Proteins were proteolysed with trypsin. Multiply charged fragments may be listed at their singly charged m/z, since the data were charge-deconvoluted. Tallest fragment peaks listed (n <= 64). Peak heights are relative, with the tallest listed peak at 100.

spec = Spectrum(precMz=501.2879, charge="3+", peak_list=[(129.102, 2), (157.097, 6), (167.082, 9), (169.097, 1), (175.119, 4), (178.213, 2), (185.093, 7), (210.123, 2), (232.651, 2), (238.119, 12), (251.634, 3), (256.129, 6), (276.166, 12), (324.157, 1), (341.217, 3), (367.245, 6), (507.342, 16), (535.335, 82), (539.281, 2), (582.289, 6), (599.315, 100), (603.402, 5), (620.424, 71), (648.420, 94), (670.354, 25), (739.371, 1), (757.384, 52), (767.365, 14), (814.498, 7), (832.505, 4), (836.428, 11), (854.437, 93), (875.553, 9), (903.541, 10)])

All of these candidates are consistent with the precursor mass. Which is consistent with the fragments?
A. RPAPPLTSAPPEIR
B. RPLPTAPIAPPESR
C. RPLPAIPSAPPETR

Best fit: C

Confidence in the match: 0.99
Marked peaks: 157.097 -> int(PS-CO) | 167.082 -> int(PS-H2O) | 169.097 -> int(PA) | 175.119 -> y1 | 185.093 -> int(PS) | 232.651 -> b4^2 | 238.119 -> int(PSA-H2O) | 251.634 -> y4^2 | 256.129 -> int(PSA) | 276.166 -> y2 | 324.157 -> int(PPE) | 367.245 -> b3 | 507.342 -> a5 | 535.335 -> b5 | 582.289 -> y5-NH3 | 599.315 -> y5 | 620.424 -> a6 | 648.420 -> b6 | 670.354 -> y6 | 739.371 -> y7-H2O | 757.384 -> y7 | 814.498 -> b8-H2O | 832.505 -> b8 | 836.428 -> y8-H2O | 854.437 -> y8 | 903.541 -> b9